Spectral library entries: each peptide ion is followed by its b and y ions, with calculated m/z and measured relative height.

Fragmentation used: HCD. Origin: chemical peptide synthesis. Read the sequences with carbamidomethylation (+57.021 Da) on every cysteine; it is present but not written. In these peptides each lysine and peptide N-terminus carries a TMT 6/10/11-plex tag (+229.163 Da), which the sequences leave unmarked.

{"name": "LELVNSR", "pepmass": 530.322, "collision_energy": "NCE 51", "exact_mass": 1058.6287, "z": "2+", "peaks": [[717.389, 3, "y(6)"], [684.449, 3, "b(4)"], [588.346, 8, "y(5)"], [585.381, 28, "b(3)"], [475.262, 5, "y(4)"], [472.297, 100, "b(2)"], [376.194, 6, "y(3)"], [343.254, 31, "b(1)"], [262.151, 10, "y(2)"], [175.119, 46, "y(1)"]]}

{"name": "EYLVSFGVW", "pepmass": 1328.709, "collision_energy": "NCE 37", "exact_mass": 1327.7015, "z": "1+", "peaks": [[1124.619, 2, "b(8)"], [1025.551, 17, "b(7)"], [968.529, 6, "b(6)"], [821.461, 29, "b(5)"], [734.429, 45, "b(4)"], [635.360, 100, "b(3)"], [522.276, 97, "b(2)"], [359.213, 54, "b(1)"], [205.097, 2, "y(1)"]]}

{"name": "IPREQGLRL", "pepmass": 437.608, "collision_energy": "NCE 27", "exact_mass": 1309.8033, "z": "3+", "peaks": [[715.410, 26, "y(6)"], [586.367, 39, "y(5)"], [512.311, 63, "b(7)(2+)"], [484.785, 68, "y(8)(2+)"], [458.309, 75, "y(4)"], [455.769, 53, "b(6)(2+)"], [440.307, 4, "b(2)"], [427.258, 17, "b(5)(2+)"], [401.287, 9, "y(3)"], [363.229, 28, "b(4)(2+)"], [343.254, 100, "b(1)"], [298.708, 49, "b(3)(2+)"], [293.687, 5, "y(5)(2+)"], [288.203, 13, "y(2)"], [132.102, 20, "y(1)"]]}

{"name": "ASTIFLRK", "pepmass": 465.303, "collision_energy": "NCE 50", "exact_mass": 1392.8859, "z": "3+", "peaks": [[792.529, 2, "y(4)"], [749.440, 8, "b(5)"], [602.371, 32, "b(4)"], [489.287, 100, "b(3)"], [396.768, 1, "y(4)(2+)"], [388.239, 67, "b(2)"], [376.276, 45, "y(1)"], [301.207, 42, "b(1)"]]}

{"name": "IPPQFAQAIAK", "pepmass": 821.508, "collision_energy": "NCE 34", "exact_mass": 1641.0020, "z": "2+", "peaks": [[1299.762, 28, "y(10)"], [1202.709, 4, "y(9)"], [1105.657, 2, "y(8)"], [977.598, 3, "y(7)"], [830.530, 5, "y(6)"], [812.487, 2, "b(5)"], [759.493, 4, "y(5)"], [665.418, 1, "b(4)"], [650.385, 100, "y(10)(2+)"], [631.434, 6, "y(4)"], [601.858, 5, "y(9)(2+)"], [560.397, 5, "y(3)"], [447.313, 9, "y(2)"], [440.307, 3, "b(2)"], [376.276, 6, "y(1)"], [343.254, 46, "b(1)"]]}

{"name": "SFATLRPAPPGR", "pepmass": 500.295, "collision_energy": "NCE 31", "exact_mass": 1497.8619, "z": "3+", "peaks": [[863.521, 1, "y(8)"], [750.437, 5, "y(7)"], [749.440, 11, "b(5)"], [662.882, 49, "b(11)(2+)"], [636.355, 34, "b(4)"], [634.372, 3, "b(10)(2+)"], [594.336, 100, "y(6)"], [591.841, 7, "y(11)(2+)"], [585.845, 10, "b(9)(2+)"], [537.319, 62, "b(8)(2+)"], [535.308, 16, "b(3)"], [518.307, 4, "y(10)(2+)"], [501.800, 2, "b(7)(2+)"], [497.283, 6, "y(5)"], [482.788, 2, "y(9)(2+)"], [464.271, 6, "b(2)"], [453.274, 85, "b(6)(2+)"], [432.264, 3, "y(8)(2+)"], [426.246, 25, "y(4)"], [375.722, 3, "y(7)(2+)"], [329.193, 2, "y(3)"], [317.202, 4, "b(1)"], [297.672, 14, "y(6)(2+)"], [213.627, 8, "y(4)(2+)"], [175.119, 31, "y(1)"]]}

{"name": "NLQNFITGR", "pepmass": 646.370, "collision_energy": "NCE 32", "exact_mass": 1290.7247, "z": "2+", "peaks": [[1117.620, 24, "b(8)"], [1060.599, 19, "b(7)"], [959.551, 54, "b(6)"], [948.526, 49, "y(8)"], [846.467, 100, "b(5)"], [835.442, 44, "y(7)"], [707.383, 29, "y(6)"], [699.399, 99, "b(4)"], [593.341, 17, "y(5)"], [585.356, 52, "b(3)"], [457.297, 48, "b(2)"], [446.272, 15, "y(4)"], [344.213, 85, "b(1)"], [333.188, 24, "y(3)"], [232.140, 19, "y(2)"], [175.119, 62, "y(1)"]]}

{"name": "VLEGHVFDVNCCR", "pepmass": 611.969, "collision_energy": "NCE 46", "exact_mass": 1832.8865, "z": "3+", "peaks": [[1069.455, 2, "y(8)"], [970.387, 10, "y(7)"], [823.319, 8, "y(6)"], [765.446, 4, "b(5)"], [708.292, 23, "y(5)"], [628.387, 100, "b(4)"], [609.223, 7, "y(4)"], [571.365, 65, "b(3)"], [495.180, 6, "y(3)"], [442.323, 41, "b(2)"], [383.226, 8, "b(5)(2+)"], [335.150, 5, "y(2)"], [329.239, 62, "b(1)"], [175.119, 35, "y(1)"]]}

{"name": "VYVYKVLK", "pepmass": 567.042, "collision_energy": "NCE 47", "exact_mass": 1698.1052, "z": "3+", "peaks": [[945.686, 5, "y(4)"], [754.434, 27, "b(4)"], [685.944, 10, "y(7)(2+)"], [605.884, 7, "b(6)(2+)"], [604.413, 6, "y(6)(2+)"], [591.370, 59, "b(3)"], [588.428, 38, "y(3)"], [556.349, 22, "b(5)(2+)"], [554.878, 9, "y(5)(2+)"], [492.302, 91, "b(2)"], [489.360, 64, "y(2)"], [473.347, 8, "y(4)(2+)"], [376.276, 77, "y(1)"], [329.239, 100, "b(1)"]]}

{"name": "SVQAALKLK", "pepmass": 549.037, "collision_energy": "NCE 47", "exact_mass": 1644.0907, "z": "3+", "peaks": [[1101.776, 5, "y(6)"], [1030.739, 4, "y(5)"], [959.702, 5, "y(4)"], [846.618, 7, "y(3)"], [799.488, 20, "b(6)"], [686.403, 48, "b(5)"], [664.955, 4, "y(8)(2+)"], [635.418, 2, "b(8)(2+)"], [615.366, 43, "b(4)"], [578.876, 12, "b(7)(2+)"], [551.392, 7, "y(6)(2+)"], [544.329, 60, "b(3)"], [515.873, 6, "y(5)(2+)"], [489.360, 49, "y(2)"], [480.355, 6, "y(4)(2+)"], [423.812, 5, "y(3)(2+)"], [416.271, 51, "b(2)"], [376.276, 77, "y(1)"], [317.202, 100, "b(1)"]]}

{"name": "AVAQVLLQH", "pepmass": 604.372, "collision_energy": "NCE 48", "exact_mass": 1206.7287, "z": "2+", "peaks": [[811.524, 5, "b(6)"], [698.440, 28, "b(5)"], [599.371, 100, "b(4)"], [471.313, 51, "b(3)"], [400.276, 35, "b(2)"], [301.207, 26, "b(1)"], [156.077, 40, "y(1)"]]}

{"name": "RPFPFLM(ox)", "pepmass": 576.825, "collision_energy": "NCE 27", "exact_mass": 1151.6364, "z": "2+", "peaks": [[987.598, 19, "b(6)"], [874.514, 15, "b(5)"], [767.380, 9, "y(6)"], [630.393, 17, "b(3)"], [523.258, 12, "y(4)"], [494.303, 100, "b(6)(2+)"], [437.760, 24, "b(5)(2+)"], [386.271, 17, "b(1)"], [364.226, 4, "b(4)(2+)"], [279.137, 27, "y(2)"], [166.053, 34, "y(1)"]]}

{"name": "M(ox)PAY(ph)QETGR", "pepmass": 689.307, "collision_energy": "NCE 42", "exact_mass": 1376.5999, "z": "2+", "peaks": [[1001.409, 69, "y(8)"], [916.384, 2, "b(5)"], [904.356, 11, "y(7)"], [833.319, 8, "y(6)"], [788.325, 5, "b(4)"], [590.289, 11, "y(5)"], [545.295, 14, "b(3)"], [501.208, 10, "y(8)(2+)"], [474.258, 2, "b(2)"], [462.231, 17, "y(4)"], [377.206, 53, "b(1)"], [333.188, 100, "y(3)"], [232.140, 58, "y(2)"], [175.119, 87, "y(1)"]]}

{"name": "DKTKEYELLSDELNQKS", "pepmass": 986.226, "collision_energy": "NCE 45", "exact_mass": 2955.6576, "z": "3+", "peaks": [[1289.803, 9, "b(5)"], [1149.595, 15, "y(8)"], [1070.093, 8, "b(12)(2+)"], [1062.563, 16, "y(7)"], [1005.572, 39, "b(11)(2+)"], [947.536, 22, "y(6)"], [904.542, 11, "b(9)(2+)"], [848.000, 26, "b(8)(2+)"], [818.493, 21, "y(5)"], [803.503, 24, "b(3)"], [791.458, 93, "b(7)(2+)"], [726.937, 38, "b(6)(2+)"], [705.409, 54, "y(4)"], [702.455, 32, "b(2)"], [688.385, 13, "y(10)(2+)"], [645.405, 61, "b(5)(2+)"], [591.366, 43, "y(3)"], [580.884, 20, "b(4)(2+)"], [463.308, 100, "y(2)"], [345.197, 85, "b(1)"]]}